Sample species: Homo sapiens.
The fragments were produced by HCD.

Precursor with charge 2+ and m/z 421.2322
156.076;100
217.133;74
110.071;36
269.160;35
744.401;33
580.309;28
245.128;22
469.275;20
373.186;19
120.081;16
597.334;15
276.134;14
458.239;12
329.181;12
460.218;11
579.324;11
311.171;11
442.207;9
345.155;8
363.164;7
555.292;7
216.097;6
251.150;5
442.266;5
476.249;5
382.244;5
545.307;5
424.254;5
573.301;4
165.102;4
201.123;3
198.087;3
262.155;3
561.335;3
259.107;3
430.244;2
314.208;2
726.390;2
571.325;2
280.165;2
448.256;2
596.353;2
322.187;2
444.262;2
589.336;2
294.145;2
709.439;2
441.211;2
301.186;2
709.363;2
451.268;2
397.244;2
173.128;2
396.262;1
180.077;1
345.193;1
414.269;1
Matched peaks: y1 (156.076); y2 (269.160); y3 (382.244); y4 (469.275); y5 (597.334); y6 (744.401); b2 (245.128); b3 (373.186); b4 (460.218); b5 (573.301); y2-H2O (251.150); y4-H2O (451.268); y5-H2O (579.324); y5-NH3 (580.309); y6-H2O (726.390); b4-H2O (442.207); b5-H2O (555.292); a2 (217.133); a3 (345.193); a5 (545.307); SI-CO internal (173.128); QS-H2O internal (198.087); SI internal (201.123); QS internal (216.097); FQ internal (276.134); QSI-H2O internal (311.171); SII internal (314.208); QSI internal (329.181); FQS-H2O internal (345.155); FQS internal (363.164); QSII internal (442.266); FQSI internal (476.249); immonium H (110.071); immonium F (120.081)
Rank 1: PFQSIIH (prob. 0.50); alternatively PFQSLIH (prob. 0.50)
The sequence fits with Ile and with Leu.
Measured neutral mass: 840.450 Da